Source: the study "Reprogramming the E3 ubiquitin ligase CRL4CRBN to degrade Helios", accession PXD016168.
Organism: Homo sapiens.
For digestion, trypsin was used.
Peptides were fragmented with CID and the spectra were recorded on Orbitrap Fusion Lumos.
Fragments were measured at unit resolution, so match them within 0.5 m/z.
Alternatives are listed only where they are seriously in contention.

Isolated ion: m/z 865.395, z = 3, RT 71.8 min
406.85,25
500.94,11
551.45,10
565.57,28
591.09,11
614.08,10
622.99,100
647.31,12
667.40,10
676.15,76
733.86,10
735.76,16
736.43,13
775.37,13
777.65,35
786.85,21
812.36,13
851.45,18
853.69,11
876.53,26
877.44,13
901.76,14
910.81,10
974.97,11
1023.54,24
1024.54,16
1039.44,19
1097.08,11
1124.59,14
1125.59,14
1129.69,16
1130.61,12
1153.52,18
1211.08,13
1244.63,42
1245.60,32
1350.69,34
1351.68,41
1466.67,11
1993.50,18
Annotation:
b5²⁺	406.85
b7²⁺	500.94
b3	551.45
b8²⁺	565.57
b9²⁺	622.99
y5	647.31
y11²⁺	676.15
b11²⁺	735.76
y6	775.37
b12-H2O²⁺	777.65
b12²⁺	786.85
b5	812.36
y7	876.53
y7 iso1	877.44
b14-H2O²⁺	901.76
b14²⁺	910.81
y8	1023.54
y8 iso1	1024.54
b16²⁺	1039.44
y9	1124.59
b8	1129.69
b8 iso1	1130.61
b18²⁺	1153.52
b9	1244.63
b9 iso1	1245.60
y11	1350.69
Matches:
- [+229.1629]-HLANM[+15.9949]MGEDPETFTQEDIDR - good, 95%
- [+229.1629]-HLANMM[+15.9949]GEDPETFTQEDIDR - speculative, 5%
The fragments leave the site open.
Mods: a TMT 6/10/11-plex tag on the N-terminus and oxidation on M5 | Matched intensity: 76% | Bonds covered: 12 of 19 | Species: Homo sapiens | Residues the ladder does not order: H1-A3, N4-M5, M6-G7, P10-E11, D17-I18, D19-R20